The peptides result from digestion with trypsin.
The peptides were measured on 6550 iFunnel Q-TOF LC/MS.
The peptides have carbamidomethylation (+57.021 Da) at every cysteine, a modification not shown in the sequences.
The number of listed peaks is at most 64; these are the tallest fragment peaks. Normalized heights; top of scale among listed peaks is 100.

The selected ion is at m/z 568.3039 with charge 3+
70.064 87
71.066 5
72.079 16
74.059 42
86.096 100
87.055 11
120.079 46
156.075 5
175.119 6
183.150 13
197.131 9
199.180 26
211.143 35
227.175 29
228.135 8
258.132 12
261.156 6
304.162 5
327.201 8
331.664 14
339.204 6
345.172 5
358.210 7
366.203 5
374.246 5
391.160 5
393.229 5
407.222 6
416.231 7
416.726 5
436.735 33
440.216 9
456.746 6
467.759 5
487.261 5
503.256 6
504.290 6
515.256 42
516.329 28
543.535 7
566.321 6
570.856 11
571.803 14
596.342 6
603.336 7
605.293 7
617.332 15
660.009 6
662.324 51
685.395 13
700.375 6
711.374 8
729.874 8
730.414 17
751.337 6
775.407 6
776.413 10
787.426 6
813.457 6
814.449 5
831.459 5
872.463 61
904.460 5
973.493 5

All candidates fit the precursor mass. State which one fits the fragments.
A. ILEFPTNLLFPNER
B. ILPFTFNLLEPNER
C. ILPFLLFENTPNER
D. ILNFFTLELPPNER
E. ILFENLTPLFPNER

E fits best.

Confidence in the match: 99%
Assignments: {"y1": 175.119, "y2": 304.162, "y4": 515.256, "y4^2+": 258.132, "y5": 662.324, "y5^2+": 331.664, "y6": 775.407, "y7": 872.463, "y7^2+": 436.735, "y8^2+": 487.261, "b2": 227.175, "b3": 374.246, "b5": 617.332, "b6": 730.414, "b7": 831.459, "y12-18^2+": 729.874, "b7-18": 813.457, "a2": 199.180, "PL-28 internal": 183.150, "PL internal": 211.143, "NL internal": 228.135, "PLF internal": 358.210, "FEN internal": 391.160, "Imm-P": 70.064, "Imm-T": 74.059, "Imm-L/I": 86.096, "Imm-N": 87.055, "Imm-F": 120.079, "Imm-P isotope": 71.066}